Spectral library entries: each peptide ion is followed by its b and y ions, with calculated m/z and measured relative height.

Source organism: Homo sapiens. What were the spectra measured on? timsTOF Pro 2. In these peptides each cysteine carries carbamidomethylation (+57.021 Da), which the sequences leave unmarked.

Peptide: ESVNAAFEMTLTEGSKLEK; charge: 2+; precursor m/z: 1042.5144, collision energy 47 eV
276.155 100 y2
501.230 42 b5
572.267 82 b6
661.388 44 y6
790.430 8 y7
848.378 48 b8
891.478 58 y8
979.419 42 b9
1004.562 46 y9
1080.467 60 b10
1105.610 48 y10
1236.650 38 y11
1365.693 26 y12
1512.761 23 y13

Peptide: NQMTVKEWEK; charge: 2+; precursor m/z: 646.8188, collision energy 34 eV
243.109 42 b2
374.149 23 b3
462.235 85 y3
475.197 26 b4
574.265 47 b5
591.277 37 y4
702.360 3 b6
719.372 81 y5
818.441 59 y6
831.403 33 b7
919.488 61 y7
1017.482 30 b8
1050.529 100 y8
1146.525 14 b9
1178.587 22 y9

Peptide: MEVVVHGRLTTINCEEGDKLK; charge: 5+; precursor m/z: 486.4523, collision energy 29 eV
260.197 75 y2
261.090 36 b2
360.159 75 b3
388.292 43 y3
454.742 44 b8^2+
459.227 26 b4
489.732 57 y8^2+
503.319 50 y4
511.284 22 b9^2+
546.753 51 y9^2+
558.296 24 b5
560.340 51 y5
612.332 26 b11^2+
668.874 35 b12^2+
689.383 100 y6
725.895 65 b13^2+
752.376 23 b7
818.425 36 y7
867.446 39 y15^2+
870.432 25 b15^2+
978.456 23 y8
1092.499 6 y9
1223.656 26 b11
1306.631 35 y11

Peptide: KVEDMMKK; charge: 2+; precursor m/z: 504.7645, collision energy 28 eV
275.208 31 y2
406.248 68 y3
472.240 59 b4
537.289 76 y4
603.281 32 b5
652.316 28 y5
734.321 100 b6
781.358 62 y6
862.416 61 b7
880.427 27 y7

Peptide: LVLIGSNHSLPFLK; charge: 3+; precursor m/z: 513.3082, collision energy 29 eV
326.244 82 b3
421.250 50 y7^2+
439.328 8 b4
504.318 88 y4
521.788 26 y9^2+
550.298 7 y10^2+
606.840 74 y11^2+
617.402 61 y5
663.382 100 y12^2+
704.434 17 y6
712.917 74 y13^2+
841.493 36 y7
955.536 34 y8
1099.589 50 y10

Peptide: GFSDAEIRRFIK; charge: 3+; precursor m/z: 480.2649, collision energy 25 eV
416.779 10 y6^2+
481.301 13 y7^2+
516.819 10 y8^2+
574.333 12 y9^2+
617.849 100 y10^2+
691.383 8 y11^2+